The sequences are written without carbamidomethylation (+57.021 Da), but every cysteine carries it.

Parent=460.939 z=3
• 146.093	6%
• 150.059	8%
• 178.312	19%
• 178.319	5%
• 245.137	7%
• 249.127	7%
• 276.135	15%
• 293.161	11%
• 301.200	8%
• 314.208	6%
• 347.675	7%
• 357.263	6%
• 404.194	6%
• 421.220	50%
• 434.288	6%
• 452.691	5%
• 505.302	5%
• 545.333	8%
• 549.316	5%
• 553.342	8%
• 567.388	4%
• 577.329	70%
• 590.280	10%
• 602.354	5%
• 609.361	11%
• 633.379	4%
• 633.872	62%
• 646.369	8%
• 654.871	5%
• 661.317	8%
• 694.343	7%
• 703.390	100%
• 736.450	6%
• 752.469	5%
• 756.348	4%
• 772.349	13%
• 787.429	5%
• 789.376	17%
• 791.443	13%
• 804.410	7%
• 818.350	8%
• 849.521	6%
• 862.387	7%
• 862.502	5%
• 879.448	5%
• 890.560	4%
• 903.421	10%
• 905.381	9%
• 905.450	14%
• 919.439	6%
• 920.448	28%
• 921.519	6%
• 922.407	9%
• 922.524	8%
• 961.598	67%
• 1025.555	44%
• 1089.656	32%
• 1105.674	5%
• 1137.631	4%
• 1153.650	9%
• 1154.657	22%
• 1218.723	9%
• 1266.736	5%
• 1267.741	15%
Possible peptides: {"FQQKPGQPPKLL": "99%"}
Elemental formula: C65H105N17O16
Calculated mass: 1379.7925 Da
Bonds covered: 10 of 11
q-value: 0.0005
Measured neutral mass: 1379.795 Da
Fragment ions:
b2	276.135
c2	293.161
z3	357.263
b3	404.194
c3	421.220
z10++	545.333
c4	549.316
y10++	553.342
y5	567.388
c10++	577.329
z11++	609.361
c11++	633.872
c5	646.369
c6	703.390
z7	736.450
y7	752.469
y8	849.521
z9	961.598
c9	1025.555
z10	1089.656
y10	1105.674
c10	1153.650
z11+H	1218.723
c11	1266.736

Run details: Organism(s): Homo sapiens. Sample conditions: method: Orbitrap Fusion Lumos, chymotrypsin digest, EThcD. Cleaved with chymotrypsin. Method used for fragmentation: EThcD.